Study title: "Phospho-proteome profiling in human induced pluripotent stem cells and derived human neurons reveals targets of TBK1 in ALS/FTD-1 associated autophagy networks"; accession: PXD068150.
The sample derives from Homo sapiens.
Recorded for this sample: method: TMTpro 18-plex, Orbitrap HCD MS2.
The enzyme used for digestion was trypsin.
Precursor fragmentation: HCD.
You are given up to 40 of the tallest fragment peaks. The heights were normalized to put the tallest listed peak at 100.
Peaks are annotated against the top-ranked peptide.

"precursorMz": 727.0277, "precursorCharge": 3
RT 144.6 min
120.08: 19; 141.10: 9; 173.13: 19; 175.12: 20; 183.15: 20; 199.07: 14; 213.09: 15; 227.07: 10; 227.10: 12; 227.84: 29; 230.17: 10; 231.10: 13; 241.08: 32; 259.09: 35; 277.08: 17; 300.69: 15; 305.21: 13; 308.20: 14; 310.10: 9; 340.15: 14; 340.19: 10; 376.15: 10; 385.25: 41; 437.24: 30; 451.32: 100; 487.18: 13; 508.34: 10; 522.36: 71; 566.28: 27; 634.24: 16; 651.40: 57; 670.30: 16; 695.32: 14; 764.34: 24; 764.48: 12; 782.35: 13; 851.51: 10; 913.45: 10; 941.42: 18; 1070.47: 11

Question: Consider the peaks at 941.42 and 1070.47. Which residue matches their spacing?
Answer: Here the gap is 129.05, a match for glutamate (E) with its residue mass of 129.04.

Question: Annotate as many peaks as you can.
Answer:
451.32: y1
522.36: y2
651.40: y3
764.48: y4
851.51: y5
259.09: b2
634.24: b5
941.42: b8
1070.47: b9
241.08: b2-H2O
340.15: b3-H2O
487.18: b4-H2O
764.34: b7-CH4SO
231.10: a2
227.10: int. EP
277.08: int. M[Oxidation]E
308.20: int. PPL
340.19: int. PLE
376.15: int. EVM[Oxidation]
437.24: int. EPPL
566.28: int. PPLEE
695.32: int. PPLEEE
305.21: intact tag

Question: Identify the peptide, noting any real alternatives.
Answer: EEVM[Oxidation]EPPLEEESLEAK[TMTpro] (firm, 99%)

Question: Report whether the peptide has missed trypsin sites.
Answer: None were missed.